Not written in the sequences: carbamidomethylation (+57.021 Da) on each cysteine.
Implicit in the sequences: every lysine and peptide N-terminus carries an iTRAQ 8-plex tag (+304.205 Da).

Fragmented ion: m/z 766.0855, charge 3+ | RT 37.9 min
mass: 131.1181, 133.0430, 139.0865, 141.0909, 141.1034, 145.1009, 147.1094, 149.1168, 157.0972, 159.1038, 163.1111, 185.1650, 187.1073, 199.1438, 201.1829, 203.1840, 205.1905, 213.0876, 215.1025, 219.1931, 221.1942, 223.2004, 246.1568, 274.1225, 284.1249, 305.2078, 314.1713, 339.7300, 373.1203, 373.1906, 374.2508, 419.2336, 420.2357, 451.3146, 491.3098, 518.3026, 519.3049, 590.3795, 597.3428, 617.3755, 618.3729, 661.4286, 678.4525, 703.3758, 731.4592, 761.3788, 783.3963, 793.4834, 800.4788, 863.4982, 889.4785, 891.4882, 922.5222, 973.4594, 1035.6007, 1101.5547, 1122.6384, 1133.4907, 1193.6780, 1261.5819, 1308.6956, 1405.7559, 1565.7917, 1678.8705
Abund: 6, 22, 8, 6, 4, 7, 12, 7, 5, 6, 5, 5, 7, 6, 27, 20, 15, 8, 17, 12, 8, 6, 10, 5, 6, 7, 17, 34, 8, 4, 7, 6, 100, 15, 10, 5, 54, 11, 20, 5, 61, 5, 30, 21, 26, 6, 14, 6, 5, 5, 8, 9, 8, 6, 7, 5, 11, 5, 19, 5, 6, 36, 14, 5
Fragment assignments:
451.31 → y1
678.45 → y3
339.73 → y3^2+
793.48 → y4
922.52 → y5
1035.60 → y6
518.30 → y6^2+
1122.64 → y7
1193.68 → y8
597.34 → y8^2+
1308.70 → y9
1405.76 → y10
703.38 → y10^2+
1565.79 → y11
783.40 → y11^2+
1678.87 → y12
889.48 → y13^2+
420.24 → b1
519.30 → b2
618.37 → b3
731.46 → b4
891.49 → b5
661.43 → y3-17
491.31 → a2
590.38 → a3
863.50 → a5
199.14 → int VV
213.09 → int PD
274.12 → int IC
284.12 → int PDA
373.19 → int VIC
133.04 → imm. C(cam)
Proposed peptide: DVVICPDASLEDARK [99%]
Modifications: only the fixed ones
Theoretical neutral mass: 2295.2354 Da
Precursor error: -0.3 ppm
Intensity explained: 68%
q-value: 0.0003
Measured neutral mass: 2295.235 Da

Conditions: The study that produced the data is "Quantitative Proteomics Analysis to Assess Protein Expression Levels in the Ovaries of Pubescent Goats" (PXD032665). Derived from Capra hircus. The proteins underwent trypsin digestion. Measurements were performed with Q Exactive HF as the instrument.